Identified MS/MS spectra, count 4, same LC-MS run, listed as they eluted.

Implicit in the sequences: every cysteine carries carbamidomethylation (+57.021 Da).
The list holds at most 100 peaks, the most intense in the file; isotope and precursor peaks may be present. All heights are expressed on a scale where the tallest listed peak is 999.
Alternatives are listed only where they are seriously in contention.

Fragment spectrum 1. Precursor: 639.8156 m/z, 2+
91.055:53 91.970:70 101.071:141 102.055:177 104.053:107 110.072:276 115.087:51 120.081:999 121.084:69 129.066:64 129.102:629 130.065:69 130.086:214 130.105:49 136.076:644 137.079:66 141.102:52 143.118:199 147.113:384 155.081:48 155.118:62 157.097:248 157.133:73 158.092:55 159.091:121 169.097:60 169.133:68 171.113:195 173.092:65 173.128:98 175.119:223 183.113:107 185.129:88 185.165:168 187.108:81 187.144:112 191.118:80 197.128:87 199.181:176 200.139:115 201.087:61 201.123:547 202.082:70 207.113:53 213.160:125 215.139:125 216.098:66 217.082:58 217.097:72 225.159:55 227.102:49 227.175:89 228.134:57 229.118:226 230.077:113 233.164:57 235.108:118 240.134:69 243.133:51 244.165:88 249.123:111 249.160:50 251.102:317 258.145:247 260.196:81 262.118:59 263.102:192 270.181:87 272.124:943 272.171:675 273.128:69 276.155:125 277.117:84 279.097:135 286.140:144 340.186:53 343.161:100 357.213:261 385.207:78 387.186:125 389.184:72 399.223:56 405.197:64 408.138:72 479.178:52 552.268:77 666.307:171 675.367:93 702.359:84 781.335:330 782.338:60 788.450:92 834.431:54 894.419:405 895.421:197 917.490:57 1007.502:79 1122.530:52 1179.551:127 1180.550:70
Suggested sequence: VGDILDNFEEK [99%]
Ions assigned: 120.081: imm F, 272.124: b3, 129.102: a2, 894.419: y7, 147.113: y1, 781.335: y6, 357.213: a4, 157.097: b2, 258.145: y2-H2O, 130.086: y1-NH3, 895.421: y7 iso1, 102.055: imm E, 666.307: y5, 286.140: int. GDI, 1179.551: y10, 276.155: y2, 387.186: y3-H2O, 343.161: int. LDN, 1007.502: y8, 385.207: b4, 552.268: y4, 1180.550: y10 iso1, 273.128: b3 iso1, 121.084: imm F iso1, 405.197: y3, 782.338: y6 iso1, 399.223: int. GDIL, 1122.530: y9, 130.105: a2 iso1

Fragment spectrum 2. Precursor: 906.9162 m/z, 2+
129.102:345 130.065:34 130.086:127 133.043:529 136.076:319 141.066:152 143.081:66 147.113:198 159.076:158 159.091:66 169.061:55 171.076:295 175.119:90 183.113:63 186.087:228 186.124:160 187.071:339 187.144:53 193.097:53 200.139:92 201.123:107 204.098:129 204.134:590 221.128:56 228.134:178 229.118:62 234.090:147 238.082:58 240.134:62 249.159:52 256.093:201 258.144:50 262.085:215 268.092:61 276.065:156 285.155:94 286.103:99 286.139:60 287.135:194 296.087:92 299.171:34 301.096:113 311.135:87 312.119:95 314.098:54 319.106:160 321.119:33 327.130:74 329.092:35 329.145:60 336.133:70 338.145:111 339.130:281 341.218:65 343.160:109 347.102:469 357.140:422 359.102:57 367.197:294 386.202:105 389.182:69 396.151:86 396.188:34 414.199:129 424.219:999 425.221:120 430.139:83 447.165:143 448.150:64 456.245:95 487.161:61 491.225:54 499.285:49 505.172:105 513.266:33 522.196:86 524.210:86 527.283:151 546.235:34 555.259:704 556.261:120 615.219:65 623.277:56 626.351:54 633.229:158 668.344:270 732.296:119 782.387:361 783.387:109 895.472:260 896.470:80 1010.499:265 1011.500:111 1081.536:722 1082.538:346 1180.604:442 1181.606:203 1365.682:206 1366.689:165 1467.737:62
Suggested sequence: ADCTGQVADINLMGYGK [99%]
Ions assigned: 424.219: y4, 1081.536: y10, 555.259: y5, 204.134: y2, 133.043: imm C(cam), 347.102: b3, 1180.604: y11, 782.387: y7, 1082.538: y10 iso1, 129.102: y1-H2O, 187.071: b2, 136.076: imm Y, 367.197: y3, 668.344: y6, 1010.499: y9, 895.472: y8, 186.087: int. GQ, 262.085: int. CT, 1365.682: y13, 1181.606: y11 iso1, 147.113: y1, 287.135: int. TGQ, 228.134: int. QV, 1366.689: y13 iso1, 319.106: a3, 186.124: y2-H2O, 159.076: a2, 633.229: b6, 276.065: int. DC, 234.090: int. CT-CO, 447.165: int. CTGQ, 414.199: int. QVAD, 130.086: y1-NH3, 556.261: y5 iso1, 425.221: y4 iso1, 732.296: b7, 1011.500: y9 iso1, 343.160: int. DIN, 783.387: y7 iso1, 201.123: int. DI-CO, 386.202: int. TGQV, 505.172: b5, 456.245: int. DINL, 285.155: int. GQV, 200.139: int. QV-CO, 430.139: b4-H2O, 896.470: y8 iso1, 615.219: b6-H2O, 341.218: int. INL, 448.150: b4, 229.118: int. DI, 487.161: b5-H2O, 286.139: int. VAD, 169.061: b2-H2O, 329.092: b3-H2O, 299.171: int. QVA

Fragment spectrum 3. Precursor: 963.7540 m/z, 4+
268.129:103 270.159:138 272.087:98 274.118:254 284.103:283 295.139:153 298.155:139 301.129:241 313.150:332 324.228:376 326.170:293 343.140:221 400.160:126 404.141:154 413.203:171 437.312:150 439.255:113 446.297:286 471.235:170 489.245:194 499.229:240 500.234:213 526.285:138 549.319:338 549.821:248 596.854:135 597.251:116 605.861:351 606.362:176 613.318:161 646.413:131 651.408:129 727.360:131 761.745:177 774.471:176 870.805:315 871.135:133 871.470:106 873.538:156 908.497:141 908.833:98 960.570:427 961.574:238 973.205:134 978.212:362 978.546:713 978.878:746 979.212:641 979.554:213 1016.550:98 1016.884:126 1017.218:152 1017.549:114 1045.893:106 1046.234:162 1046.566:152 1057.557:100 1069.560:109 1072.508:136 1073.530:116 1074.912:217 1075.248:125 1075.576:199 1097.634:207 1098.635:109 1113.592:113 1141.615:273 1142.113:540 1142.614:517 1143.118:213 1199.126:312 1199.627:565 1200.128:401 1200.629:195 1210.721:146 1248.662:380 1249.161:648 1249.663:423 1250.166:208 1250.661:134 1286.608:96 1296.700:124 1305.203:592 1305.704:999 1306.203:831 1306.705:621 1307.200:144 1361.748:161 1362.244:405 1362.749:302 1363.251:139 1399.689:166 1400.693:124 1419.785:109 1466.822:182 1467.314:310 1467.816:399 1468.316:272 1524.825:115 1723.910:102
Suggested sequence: GVSSWNSSDPLILVDGIERPMSSVDIHSVQSISVLK [90%]
Ions assigned: 1305.704: y24^2 iso1, 1306.203: y24^2 iso2, 978.878: y27^3 iso2, 978.546: y27^3 iso1, 1249.161: y23^2 iso1, 979.212: y27^3 iso3, 1306.705: y24^2 iso3, 1305.203: y24^2, 1199.627: y22^2 iso1, 1142.113: y21^2 iso1, 1142.614: y21^2 iso2, 960.570: y9, 1249.663: y23^2 iso2, 1362.244: y25^2 iso1, 1200.128: y22^2 iso2, 1467.816: y27^2 iso2, 1248.662: y23^2, 324.228: int. PLI, 978.212: y27^3, 605.861: y11^2, 549.319: y10^2, 313.150: b4-H2O, 1199.126: y22^2, 1467.314: y27^2 iso1, 1362.749: y25^2 iso2, 326.170: int. DPL, 446.297: y4, 1141.615: y21^2, 1468.316: y27^2 iso3, 549.821: y10^2 iso1, 499.229: b5-H2O, 961.574: y9 iso1, 1143.118: y21^2 iso3, 1250.166: y23^2 iso3, 1097.634: y10, 1200.629: y22^2 iso3, 1466.822: y27^2, 606.362: y11^2 iso1, 774.471: y7, 413.203: int. SDPL, 1361.748: y25^2, 873.538: y8, 404.141: int. NSSD, 1017.218: y28^3 iso2, 437.312: int. PLIL, 1210.721: y11, 1363.251: y25^2 iso3, 596.854: y11-H2O^2, 646.413: y6, 651.408: int. PLILVD, 1016.884: y28^3 iso1, 1296.700: y24-NH3^2, 1017.549: y28^3 iso3, 439.255: int. DPLI, 1098.635: y10 iso1, 1016.550: y28^3

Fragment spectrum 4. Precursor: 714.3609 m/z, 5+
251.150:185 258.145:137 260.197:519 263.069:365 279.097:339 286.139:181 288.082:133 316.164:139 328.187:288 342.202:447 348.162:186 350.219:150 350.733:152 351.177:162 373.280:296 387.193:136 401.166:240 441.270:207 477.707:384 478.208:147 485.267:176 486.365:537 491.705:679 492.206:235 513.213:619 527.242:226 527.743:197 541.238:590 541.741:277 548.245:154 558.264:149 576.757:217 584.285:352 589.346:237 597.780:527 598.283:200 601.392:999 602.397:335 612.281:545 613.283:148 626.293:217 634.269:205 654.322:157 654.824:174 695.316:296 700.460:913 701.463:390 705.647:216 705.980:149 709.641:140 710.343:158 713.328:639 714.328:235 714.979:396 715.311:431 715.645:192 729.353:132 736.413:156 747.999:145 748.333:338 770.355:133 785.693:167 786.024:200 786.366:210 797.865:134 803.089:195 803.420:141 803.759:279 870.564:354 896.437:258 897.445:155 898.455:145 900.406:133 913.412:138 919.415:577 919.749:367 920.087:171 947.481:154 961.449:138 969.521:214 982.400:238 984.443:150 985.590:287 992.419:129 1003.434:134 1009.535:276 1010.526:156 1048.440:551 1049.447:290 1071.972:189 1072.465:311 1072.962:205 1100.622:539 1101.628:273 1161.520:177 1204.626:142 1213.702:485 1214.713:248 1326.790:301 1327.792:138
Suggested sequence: DM(+15.99)IHVTYDGLYDDTHVGGHVLIDDGLVDLLIK [99%]
Ions assigned: 601.392: y5, 700.460: y6, 513.213: b4, 1048.440: b9, 612.281: b5, 1100.622: y10, 486.365: y4, 260.197: y2, 1213.702: y11, 342.202: int. LID, 701.463: y6 iso1, 263.069: b2, 870.564: y8, 584.285: a5, 748.333: b20^3 iso1, 602.397: y5 iso1, 1072.465: b19^2 iso1, 1326.790: y12, 373.280: y3, 695.316: b6-H2O, 1049.447: b9 iso1, 328.187: int. LVD, 985.590: y9, 803.759: y22^3 iso2, 1101.628: y10 iso1, 1214.713: y11 iso1, 401.166: int. IDDG, 441.270: int. VLID, 1072.962: b19^2 iso2, 786.024: b21^3 iso1, 803.089: y22^3, 1071.972: b19^2, 348.162: a3, 286.139: int. DGL, 1161.520: b10, 785.693: b21^3, 351.177: int. HVGG, 350.733: y6^2, 350.219: int. IHV, 984.443: b9-CH4SO, 613.283: b5 iso1, 747.999: b20^3, 803.420: y22^3 iso1, 1327.792: y12 iso1, 1003.434: b18^2, 288.082: int. DDG

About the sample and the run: Protease for the digest: trypsin. Acquired on Q Exactive with HCD.